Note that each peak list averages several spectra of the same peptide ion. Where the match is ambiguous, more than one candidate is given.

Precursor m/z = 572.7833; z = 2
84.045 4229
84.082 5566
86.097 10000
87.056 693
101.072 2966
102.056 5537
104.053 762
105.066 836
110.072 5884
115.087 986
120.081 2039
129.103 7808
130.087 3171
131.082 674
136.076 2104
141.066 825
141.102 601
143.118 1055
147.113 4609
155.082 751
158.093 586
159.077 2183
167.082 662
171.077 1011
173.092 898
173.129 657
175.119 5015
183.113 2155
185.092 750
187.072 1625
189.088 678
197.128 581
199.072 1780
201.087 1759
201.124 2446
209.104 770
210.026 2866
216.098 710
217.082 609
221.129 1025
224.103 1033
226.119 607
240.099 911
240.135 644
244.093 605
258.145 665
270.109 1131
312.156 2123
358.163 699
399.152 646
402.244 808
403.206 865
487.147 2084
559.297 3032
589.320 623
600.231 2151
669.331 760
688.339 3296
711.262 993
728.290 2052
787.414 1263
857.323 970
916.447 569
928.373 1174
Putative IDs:
1. [Formyl]-LSEVEGVNNR [likely]
2. LS[Formyl]EVEGVNNR [unlikely]
The site of the modification is ambiguous.
Protein: Bifunctional protein GlmU (glmU, P0ACC7); Protein positions: 220-229; Species: Escherichia coli
Assignments, taking the likeliest candidate:
  84.045 imm. E-18
  86.097 imm. L/I
  87.056 imm. N
  102.056 imm. E
  158.093 y1-17
  175.119 y1
  201.124 a2
  358.163 b3
  403.206 y3
  559.297 y5
  688.339 y6
  787.414 y7
  916.447 y8

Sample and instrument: The origin of the sample is Escherichia coli. Dissociation method: HCD.